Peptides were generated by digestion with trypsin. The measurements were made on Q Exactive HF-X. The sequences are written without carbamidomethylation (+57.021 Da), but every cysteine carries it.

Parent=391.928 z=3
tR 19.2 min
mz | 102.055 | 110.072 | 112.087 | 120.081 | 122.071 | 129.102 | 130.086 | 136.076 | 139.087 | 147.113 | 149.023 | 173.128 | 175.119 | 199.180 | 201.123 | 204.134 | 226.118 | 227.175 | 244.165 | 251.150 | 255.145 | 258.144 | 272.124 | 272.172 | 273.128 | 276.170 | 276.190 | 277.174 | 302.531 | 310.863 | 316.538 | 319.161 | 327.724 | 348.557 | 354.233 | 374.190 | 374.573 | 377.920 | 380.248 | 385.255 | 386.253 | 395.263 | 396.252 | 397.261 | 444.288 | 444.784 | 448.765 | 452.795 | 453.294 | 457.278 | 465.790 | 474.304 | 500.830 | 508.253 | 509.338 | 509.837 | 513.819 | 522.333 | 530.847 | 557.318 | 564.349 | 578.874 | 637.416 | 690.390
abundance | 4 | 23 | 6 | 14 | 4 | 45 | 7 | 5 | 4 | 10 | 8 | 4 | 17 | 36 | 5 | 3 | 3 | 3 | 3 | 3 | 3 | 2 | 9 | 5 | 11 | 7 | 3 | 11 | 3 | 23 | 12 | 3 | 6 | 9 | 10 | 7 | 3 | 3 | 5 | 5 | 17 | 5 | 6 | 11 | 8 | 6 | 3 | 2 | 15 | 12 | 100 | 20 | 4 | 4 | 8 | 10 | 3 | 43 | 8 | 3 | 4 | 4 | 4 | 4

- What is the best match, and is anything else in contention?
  {"LIHRLRLPR": "high"}

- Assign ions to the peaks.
  175.119 [y1]; 272.172 [y2]; 385.255 [y3]; 327.724 [y5^2+]; 474.304 [y7^2+]; 316.538 [y7^3+]; 530.847 [y8^2+]; 354.233 [y8^3+]; 227.175 [b2]; 395.263 [b6^2+]; 255.145 [y2-17]; 637.416 [y5-17]; 397.261 [y6-17^2+]; 465.790 [y7-17^2+]; 522.333 [y8-17^2+]; 199.180 [a2]; 386.253 [prec-17^3+]; 251.150 [internal-IH]; 110.072 [immonium H]; 112.087 [immonium R-17]